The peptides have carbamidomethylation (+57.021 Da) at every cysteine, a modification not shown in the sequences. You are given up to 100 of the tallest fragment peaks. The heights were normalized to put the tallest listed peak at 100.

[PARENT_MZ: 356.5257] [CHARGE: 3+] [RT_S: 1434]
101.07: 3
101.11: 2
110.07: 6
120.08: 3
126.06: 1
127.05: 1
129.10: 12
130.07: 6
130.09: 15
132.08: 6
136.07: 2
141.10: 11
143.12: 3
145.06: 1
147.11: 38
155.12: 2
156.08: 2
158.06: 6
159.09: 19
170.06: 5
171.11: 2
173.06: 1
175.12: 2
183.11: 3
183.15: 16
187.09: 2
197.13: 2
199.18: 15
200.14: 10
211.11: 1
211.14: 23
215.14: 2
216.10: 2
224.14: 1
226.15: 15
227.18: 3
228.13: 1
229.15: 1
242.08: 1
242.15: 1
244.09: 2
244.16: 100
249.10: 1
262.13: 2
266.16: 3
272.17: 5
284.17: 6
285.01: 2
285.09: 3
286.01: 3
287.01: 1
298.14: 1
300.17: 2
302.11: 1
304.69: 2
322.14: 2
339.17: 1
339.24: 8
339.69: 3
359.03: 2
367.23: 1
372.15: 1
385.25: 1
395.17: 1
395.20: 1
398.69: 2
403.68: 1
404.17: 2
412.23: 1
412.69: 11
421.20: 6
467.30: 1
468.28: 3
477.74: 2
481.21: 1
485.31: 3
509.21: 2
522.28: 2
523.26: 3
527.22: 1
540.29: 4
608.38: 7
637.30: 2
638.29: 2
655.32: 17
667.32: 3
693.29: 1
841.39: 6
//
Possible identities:
  LLWDQQHK: 99%
Modified residues: none; Explained intensity: 37%; Cleavages seen: 7 of 7; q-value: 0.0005; Measured neutral mass: 1066.555 Da
Peak identities: Q immonium 101.07, K immonium 101.11, H immonium 110.07, y(1)-18 129.10, y(1)-17 130.09, y(1) 147.11, W immonium 159.09, a(2) 199.18, b(2) 227.18, y(4)-17^2 262.13, y(2)-18 266.16, y(2) 284.17, internal-DQQ 372.15, y(3)-17 395.20, y(3) 412.23, y(6)-17^2 412.69, y(6)^2 421.20, y(7)^2 477.74, internal-DQQH 509.21, y(4)-18 522.28, y(4)-17 523.26, y(4) 540.29, y(5)-18 637.30, y(5)-17 638.29, y(5) 655.32, y(6) 841.39

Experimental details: Proteolysis was carried out with trypsin. Data were collected on Q Exactive HF-X.